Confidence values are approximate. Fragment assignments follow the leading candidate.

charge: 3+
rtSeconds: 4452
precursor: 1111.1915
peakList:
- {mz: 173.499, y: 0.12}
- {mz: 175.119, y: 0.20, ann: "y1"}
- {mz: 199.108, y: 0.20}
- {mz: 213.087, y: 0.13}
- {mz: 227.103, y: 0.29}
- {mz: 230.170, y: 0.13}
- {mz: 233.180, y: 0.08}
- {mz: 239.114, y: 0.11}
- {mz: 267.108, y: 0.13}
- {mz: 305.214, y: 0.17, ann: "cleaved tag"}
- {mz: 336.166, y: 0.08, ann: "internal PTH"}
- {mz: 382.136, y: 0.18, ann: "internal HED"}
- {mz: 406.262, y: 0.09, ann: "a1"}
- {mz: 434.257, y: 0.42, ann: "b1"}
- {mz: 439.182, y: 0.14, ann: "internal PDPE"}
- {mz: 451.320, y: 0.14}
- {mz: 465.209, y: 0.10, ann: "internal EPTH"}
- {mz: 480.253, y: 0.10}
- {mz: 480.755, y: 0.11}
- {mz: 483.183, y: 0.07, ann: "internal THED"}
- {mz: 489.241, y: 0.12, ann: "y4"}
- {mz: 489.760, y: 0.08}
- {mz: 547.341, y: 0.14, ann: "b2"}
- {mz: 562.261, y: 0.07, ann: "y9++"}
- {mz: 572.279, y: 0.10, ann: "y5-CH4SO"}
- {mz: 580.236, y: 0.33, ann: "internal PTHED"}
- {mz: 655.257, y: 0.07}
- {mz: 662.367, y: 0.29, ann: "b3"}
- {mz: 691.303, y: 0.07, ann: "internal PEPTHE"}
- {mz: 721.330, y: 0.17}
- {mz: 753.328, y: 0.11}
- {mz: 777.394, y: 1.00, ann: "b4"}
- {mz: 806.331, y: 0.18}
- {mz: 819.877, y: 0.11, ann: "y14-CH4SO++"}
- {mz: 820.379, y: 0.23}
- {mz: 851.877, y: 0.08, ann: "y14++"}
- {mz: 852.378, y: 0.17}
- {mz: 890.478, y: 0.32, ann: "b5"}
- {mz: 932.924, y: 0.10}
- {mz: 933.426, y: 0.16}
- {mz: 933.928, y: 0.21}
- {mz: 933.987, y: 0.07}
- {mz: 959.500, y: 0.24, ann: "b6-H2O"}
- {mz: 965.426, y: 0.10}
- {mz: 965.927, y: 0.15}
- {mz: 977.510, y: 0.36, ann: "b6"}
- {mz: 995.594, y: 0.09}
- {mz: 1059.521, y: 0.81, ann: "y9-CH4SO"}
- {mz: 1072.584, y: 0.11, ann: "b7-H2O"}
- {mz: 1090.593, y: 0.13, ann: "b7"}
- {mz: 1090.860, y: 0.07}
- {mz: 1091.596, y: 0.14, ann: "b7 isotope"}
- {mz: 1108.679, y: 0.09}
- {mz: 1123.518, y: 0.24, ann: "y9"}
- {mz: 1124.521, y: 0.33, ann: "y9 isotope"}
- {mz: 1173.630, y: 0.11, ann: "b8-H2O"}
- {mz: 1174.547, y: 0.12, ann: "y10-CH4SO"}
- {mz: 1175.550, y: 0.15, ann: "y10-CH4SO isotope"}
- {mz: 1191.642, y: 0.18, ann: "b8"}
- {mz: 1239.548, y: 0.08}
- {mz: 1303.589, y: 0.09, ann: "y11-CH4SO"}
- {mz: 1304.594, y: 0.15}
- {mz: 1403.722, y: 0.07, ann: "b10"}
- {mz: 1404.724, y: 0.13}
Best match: [TMTpro]-ELDDISLTPDPEPTHEDPNYLM[Oxidation]ANER (firm, 99%)
Chemical formula: C136[13C]7H220N34[15N]2O53S
Calculated mass: 3330.5523 Da
Error: +0.1 ppm
Explained intensity: 65%
Bonds covered: 13 of 25
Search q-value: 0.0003
Species: Rattus norvegicus
Measured neutral mass: 3330.553 Da

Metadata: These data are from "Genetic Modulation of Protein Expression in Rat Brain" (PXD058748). Biological source: Rattus norvegicus. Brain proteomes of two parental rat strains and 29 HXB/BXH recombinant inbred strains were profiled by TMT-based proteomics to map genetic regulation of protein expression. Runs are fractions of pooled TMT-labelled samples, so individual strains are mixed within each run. The proteins were cleaved with trypsin. The mass spectrometer used was Orbitrap Fusion, with HCD as the fragmentation method.